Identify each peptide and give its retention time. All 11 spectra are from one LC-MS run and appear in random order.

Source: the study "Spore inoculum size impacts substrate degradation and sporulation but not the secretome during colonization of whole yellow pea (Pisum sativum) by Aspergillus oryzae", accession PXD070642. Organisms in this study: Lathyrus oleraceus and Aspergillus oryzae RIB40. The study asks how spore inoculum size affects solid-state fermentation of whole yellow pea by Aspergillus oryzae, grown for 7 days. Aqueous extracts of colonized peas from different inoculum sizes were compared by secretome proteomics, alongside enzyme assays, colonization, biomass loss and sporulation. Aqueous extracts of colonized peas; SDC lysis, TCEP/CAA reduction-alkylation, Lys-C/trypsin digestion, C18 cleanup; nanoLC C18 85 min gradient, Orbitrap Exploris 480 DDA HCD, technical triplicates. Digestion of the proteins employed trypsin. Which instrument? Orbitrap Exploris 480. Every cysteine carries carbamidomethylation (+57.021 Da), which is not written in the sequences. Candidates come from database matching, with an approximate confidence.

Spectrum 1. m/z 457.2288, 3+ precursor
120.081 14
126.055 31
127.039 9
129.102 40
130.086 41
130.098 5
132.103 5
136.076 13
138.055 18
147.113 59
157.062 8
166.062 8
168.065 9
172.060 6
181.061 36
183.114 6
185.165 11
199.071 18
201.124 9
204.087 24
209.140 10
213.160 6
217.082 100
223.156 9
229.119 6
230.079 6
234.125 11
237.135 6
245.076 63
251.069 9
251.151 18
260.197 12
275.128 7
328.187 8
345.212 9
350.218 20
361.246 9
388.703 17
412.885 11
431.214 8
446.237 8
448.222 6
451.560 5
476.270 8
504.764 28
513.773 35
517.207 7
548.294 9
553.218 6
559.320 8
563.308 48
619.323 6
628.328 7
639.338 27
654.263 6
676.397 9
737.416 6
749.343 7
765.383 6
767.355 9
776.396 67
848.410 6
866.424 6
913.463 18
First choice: DEVLHHYDTIK
How sure: very high
Interpreted peaks:
y1 147.113
y2 260.197
y3 361.246
y4 476.270
y5 639.338
y6 776.396
y6^2+ 388.703
y7 913.463
y8^2+ 513.773
y9^2+ 563.308
b2 245.076
y1-H2O 129.102
y1-NH3 130.086
y7-H2O^2+ 448.222
y8-H2O^2+ 504.764
y10-NH3^2+ 619.323
a2 217.082
parent-NH3^3+ 451.560
int VL-CO 185.165
int EV-CO 201.124
int VL 213.160
int LH-CO 223.156
int EV 229.119
int LH 251.151
int HH 275.128
int VLH 350.218
int HYDT 517.207
int HHYD 553.218
immonium Y 136.076
Retention time: 30.2 min

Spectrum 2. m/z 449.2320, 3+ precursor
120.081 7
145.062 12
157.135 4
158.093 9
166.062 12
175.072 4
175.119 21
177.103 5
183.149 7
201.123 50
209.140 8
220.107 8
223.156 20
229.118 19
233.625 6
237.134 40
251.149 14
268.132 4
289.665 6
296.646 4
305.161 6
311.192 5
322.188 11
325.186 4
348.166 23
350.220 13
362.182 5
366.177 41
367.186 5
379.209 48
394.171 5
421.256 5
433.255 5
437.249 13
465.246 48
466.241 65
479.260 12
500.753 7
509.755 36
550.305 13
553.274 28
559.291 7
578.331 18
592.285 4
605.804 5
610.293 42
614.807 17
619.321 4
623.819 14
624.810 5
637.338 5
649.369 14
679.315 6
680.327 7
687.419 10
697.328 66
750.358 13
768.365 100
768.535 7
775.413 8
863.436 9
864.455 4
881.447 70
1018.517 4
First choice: VEVHIASGSSGFR
How sure: very high
Interpreted peaks:
y1 175.119
y2 322.188
y3 379.209
y4 466.241
y4^2+ 233.625
y5 553.274
y6 610.293
y7 697.328
y8 768.365
y9 881.447
y10 1018.517
y10^2+ 509.755
y11^2+ 559.291
y12^2+ 623.819
b2 229.118
b4 465.246
b5 578.331
b5^2+ 289.665
b6 649.369
b6^2+ 325.186
y1-NH3 158.093
y2-NH3 305.161
y3-NH3 362.182
y5-H2O^2+ 268.132
y6-H2O 592.285
y6-H2O^2+ 296.646
y7-H2O 679.315
y8-H2O 750.358
y9-H2O 863.436
y10-H2O^2+ 500.753
y12-H2O^2+ 614.807
b8-H2O 775.413
a2 201.123
a4 437.249
int SG 145.062
int SS 175.072
int VH-CO 209.140
int HI-CO 223.156
int VH 237.134
int HI 251.149
int EVH-H2O 348.166
int VHI 350.220
int EVH 366.177
int VHIA 421.256
int EVHI 479.260
immonium F 120.081
Retention time: 36.0 min

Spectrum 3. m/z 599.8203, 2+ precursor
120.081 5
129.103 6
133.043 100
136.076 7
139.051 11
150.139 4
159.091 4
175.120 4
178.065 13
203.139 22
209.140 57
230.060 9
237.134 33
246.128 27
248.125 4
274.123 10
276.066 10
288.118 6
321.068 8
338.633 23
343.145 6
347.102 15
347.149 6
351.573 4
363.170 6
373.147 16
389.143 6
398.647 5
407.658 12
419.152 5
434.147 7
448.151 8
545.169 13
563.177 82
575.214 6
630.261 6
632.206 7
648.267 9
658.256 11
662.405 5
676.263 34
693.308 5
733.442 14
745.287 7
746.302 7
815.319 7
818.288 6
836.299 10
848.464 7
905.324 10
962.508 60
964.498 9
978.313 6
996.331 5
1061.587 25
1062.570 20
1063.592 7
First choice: HVNDALFNLR
How sure: very high
Interpreted peaks:
y1 175.120
y5 662.405
y6 733.442
y7 848.464
y8 962.508
y9 1061.587
b2 237.134
a2 209.140
immonium F 120.081
Retention time: 49.1 min

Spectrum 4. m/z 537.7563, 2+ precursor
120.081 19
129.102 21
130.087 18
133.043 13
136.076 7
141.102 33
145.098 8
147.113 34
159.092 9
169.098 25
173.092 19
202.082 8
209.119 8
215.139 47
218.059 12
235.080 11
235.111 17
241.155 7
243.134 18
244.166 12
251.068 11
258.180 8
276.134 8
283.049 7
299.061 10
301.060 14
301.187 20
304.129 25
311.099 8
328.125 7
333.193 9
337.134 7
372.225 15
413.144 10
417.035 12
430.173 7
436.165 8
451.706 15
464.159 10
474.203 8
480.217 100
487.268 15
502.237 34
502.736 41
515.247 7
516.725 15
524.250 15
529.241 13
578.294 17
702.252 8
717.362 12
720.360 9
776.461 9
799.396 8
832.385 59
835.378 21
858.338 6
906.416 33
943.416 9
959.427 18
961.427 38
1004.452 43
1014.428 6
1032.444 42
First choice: LEDTEWGPK
How sure: very high
Interpreted peaks:
y1 147.113
y2 244.166
y3 301.187
y4 487.268
y6 717.362
y7 832.385
y8 961.427
b2 243.134
y1-H2O 129.102
y1-NH3 130.087
y8-H2O 943.416
a2 215.139
parent-NH3^2+ 529.241
int TEWG 474.203
immonium W 159.092
Retention time: 37.7 min

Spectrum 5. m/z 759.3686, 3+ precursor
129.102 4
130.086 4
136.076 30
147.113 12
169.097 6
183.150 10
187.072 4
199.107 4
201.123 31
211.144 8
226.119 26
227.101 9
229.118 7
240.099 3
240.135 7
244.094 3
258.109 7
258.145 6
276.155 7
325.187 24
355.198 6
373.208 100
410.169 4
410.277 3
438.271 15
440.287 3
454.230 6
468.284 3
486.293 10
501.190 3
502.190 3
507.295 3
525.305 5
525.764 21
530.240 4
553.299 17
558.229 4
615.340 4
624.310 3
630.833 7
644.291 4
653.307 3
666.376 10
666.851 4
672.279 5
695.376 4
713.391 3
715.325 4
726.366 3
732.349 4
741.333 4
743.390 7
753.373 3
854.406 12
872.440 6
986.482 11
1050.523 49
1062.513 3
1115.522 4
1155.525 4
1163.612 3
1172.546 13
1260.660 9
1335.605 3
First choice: DLPQVISTSYGENEQEIPEK
How sure: very high
Interpreted peaks:
y1 147.113
y2 276.155
y3 373.208
y4 486.293
y5 615.340
y6 743.390
y7 872.440
y8 986.482
y9 1115.522
y10 1172.546
y11 1335.605
b2 229.118
b4 454.230
b5 553.299
b6 666.376
y1-H2O 129.102
y1-NH3 130.086
y2-H2O 258.145
y3-H2O 355.198
y4-H2O 468.284
y6-NH3 726.366
y10-NH3 1155.525
a2 201.123
a5 525.305
parent-H2O^3+ 753.373
int LP-CO 183.150
int GE 187.072
int PE-CO 199.107
int LP 211.144
int PQ 226.119
int PE 227.101
int EQ-H2O 240.099
int EN 244.094
int EQ 258.109
int PQV 325.187
int LPQV 438.271
immonium Y 136.076
Retention time: 58.5 min

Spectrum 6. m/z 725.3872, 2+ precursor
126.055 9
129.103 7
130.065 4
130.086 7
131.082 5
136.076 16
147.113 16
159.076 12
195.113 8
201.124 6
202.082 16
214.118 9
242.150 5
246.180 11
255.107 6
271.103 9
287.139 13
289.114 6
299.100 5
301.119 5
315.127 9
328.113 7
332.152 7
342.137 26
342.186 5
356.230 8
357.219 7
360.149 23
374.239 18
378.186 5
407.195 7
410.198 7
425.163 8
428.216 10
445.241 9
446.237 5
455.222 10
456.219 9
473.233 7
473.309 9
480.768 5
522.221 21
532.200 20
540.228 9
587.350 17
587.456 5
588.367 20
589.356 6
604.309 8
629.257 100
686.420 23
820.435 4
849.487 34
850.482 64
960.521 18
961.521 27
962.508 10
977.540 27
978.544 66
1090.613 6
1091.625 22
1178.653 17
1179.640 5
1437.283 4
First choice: ASNSLQYVNVQVK
How sure: very high
Interpreted peaks:
y1 147.113
y2 246.180
y3 374.239
y4 473.309
y5 587.350
y6 686.420
y7 849.487
y8 977.540
y9 1090.613
b2 159.076
b4 360.149
b5 473.233
y1-H2O 129.103
y1-NH3 130.086
y3-H2O 356.230
y3-NH3 357.219
y8-NH3 960.521
y8-NH3^2+ 480.768
b3-H2O 255.107
b4-H2O 342.137
b5-H2O 455.222
a2 131.082
a5 445.241
int SNS-H2O 271.103
int SNS 289.114
immonium Y 136.076
Retention time: 45.3 min

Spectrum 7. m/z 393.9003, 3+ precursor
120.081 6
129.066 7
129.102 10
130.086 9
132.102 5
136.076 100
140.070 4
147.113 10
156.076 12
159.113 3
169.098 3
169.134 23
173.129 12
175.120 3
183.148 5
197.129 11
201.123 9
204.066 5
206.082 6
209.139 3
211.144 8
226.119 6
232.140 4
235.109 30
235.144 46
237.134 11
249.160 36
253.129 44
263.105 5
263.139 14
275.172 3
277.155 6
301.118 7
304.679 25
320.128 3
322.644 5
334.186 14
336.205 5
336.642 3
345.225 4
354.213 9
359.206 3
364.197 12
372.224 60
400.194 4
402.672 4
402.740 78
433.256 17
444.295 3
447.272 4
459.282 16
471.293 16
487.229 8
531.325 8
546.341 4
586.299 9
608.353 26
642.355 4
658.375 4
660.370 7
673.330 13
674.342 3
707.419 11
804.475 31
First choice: VYLPVHVPGAK
How sure: very high
Interpreted peaks:
y1 147.113
y3 275.172
y4 372.224
y5 471.293
y6 608.353
y6^2+ 304.679
y7 707.419
y7^2+ 354.213
y8 804.475
y8^2+ 402.740
y9^2+ 459.282
b2 263.139
y1-H2O 129.102
y1-NH3 130.086
y2-NH3 201.123
a2 235.144
int GA 129.066
int PV-CO 169.134
int LP-CO 183.148
int PV 197.129
int VH-CO 209.139
int LP 211.144
int PGA 226.119
int VH 237.134
int YL-CO 249.160
int YL 277.155
int PVH 334.186
int VHV 336.205
int PVHV 433.256
int LPVH 447.272
immonium Y 136.076
Retention time: 49.3 min

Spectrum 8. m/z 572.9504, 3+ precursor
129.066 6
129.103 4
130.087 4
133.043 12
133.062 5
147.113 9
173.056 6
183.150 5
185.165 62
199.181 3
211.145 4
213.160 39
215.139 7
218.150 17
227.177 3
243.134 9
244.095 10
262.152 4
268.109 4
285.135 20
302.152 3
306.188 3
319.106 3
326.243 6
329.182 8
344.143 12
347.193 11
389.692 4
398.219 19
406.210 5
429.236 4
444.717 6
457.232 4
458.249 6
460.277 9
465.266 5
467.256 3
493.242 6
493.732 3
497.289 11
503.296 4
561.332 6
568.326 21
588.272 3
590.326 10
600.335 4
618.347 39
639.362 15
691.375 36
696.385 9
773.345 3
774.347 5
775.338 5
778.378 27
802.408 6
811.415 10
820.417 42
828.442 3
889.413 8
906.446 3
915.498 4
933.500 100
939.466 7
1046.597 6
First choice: FHLVAAGDQCGTIEAK
How sure: very high
Interpreted peaks:
y1 147.113
y2 218.150
y3 347.193
y4 460.277
y5 561.332
y6 618.347
y7 778.378
y7^2+ 389.692
y8 906.446
b2 285.135
b3 398.219
b4 497.289
b5 568.326
b6 639.362
b7 696.385
b8 811.415
b8^2+ 406.210
b9 939.466
y1-H2O 129.103
y1-NH3 130.087
y3-H2O 329.182
y6-H2O 600.335
y8-NH3 889.413
y8-H2O^2+ 444.717
int AGD 244.095
int CGT 319.106
immonium C(cam) 133.043
Looks chimeric with: VILETSQLSR (2+), giving b2 213.160, y2 262.152, b3 326.243, y4 503.296, y5 590.326, y6 691.375, y7 820.417, y8 933.500
Retention time: 41.3 min

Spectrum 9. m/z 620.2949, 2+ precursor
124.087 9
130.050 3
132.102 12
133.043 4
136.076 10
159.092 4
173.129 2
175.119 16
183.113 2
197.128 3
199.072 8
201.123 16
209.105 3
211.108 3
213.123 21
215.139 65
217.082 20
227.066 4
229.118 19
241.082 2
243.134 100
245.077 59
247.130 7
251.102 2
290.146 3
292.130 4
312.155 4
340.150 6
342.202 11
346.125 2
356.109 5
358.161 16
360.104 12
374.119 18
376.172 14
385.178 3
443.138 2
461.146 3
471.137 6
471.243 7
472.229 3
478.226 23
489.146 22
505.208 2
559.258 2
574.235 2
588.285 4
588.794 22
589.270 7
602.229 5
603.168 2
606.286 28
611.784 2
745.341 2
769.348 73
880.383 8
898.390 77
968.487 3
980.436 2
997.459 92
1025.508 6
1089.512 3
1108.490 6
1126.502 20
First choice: LEVEYQTSDR
How sure: very high
Interpreted peaks:
y1 175.119
y2 290.146
y4 478.226
y5 606.286
y6 769.348
y6^2+ 385.178
y7 898.390
y8 997.459
y9 1126.502
b2 243.134
b3 342.202
b4 471.243
y6-H2O^2+ 376.172
y7-H2O 880.383
y8-NH3 980.436
y9-H2O 1108.490
b6-NH3 745.341
a2 215.139
parent-NH3^2+ 611.784
int EV-CO 201.123
int EV-H2O 211.108
int EV 229.118
int YQ 292.130
int EVE-H2O 340.150
int EVE 358.161
immonium Y 136.076
Retention time: 31.8 min

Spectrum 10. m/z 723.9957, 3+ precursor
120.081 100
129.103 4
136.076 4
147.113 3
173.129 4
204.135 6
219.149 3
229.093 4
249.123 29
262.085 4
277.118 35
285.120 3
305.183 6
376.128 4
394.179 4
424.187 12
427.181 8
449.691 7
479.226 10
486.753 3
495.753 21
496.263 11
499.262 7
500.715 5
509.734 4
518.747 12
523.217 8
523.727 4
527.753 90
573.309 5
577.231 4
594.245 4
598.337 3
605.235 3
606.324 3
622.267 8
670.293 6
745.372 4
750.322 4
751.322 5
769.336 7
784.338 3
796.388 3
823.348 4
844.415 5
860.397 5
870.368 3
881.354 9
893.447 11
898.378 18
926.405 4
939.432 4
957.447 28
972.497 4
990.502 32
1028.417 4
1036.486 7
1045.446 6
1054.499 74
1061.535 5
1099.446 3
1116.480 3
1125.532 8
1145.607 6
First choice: FEFVM[Oxidation]NNFAPPDM[Oxidation]VGHTGK
How sure: very high
Interpreted peaks:
y1 147.113
y2 204.135
y3 305.183
y5 499.262
y6 598.337
y7 745.372
y8 860.397
y9 957.447
y9^2+ 479.226
y10 1054.499
y10^2+ 527.753
y11 1125.532
b2 277.118
b3 424.187
b5 670.293
b6 784.338
b7 898.378
b8 1045.446
b9 1116.480
y1-H2O 129.103
y9-CH4SO 893.447
y9-H2O 939.432
y10-CH4SO 990.502
y10-H2O 1036.486
y10-CH4SO^2+ 495.753
y10-H2O^2+ 518.747
y11-CH4SO 1061.535
b7-NH3 881.354
b8-NH3 1028.417
b9-NH3 1099.446
a2 249.123
int NN 229.093
int M[Oxidation]N 262.085
int M[Oxidation]NN 376.128
int FVM[Oxidation] 394.179
immonium F 120.081
Retention time: 55.8 min

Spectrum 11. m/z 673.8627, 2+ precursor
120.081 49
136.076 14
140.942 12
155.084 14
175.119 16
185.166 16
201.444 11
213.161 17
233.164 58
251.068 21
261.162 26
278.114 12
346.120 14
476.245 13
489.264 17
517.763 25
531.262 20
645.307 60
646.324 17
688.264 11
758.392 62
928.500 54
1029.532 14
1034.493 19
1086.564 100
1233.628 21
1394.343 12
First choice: IFGTGLLNGNGQR
How sure: very high
Interpreted peaks:
y1 175.119
y5 531.262
y6 645.307
y7 758.392
y9 928.500
y10 1029.532
y11 1086.564
y12 1233.628
b2 261.162
b5 476.245
a2 233.164
immonium F 120.081
Retention time: 55.6 min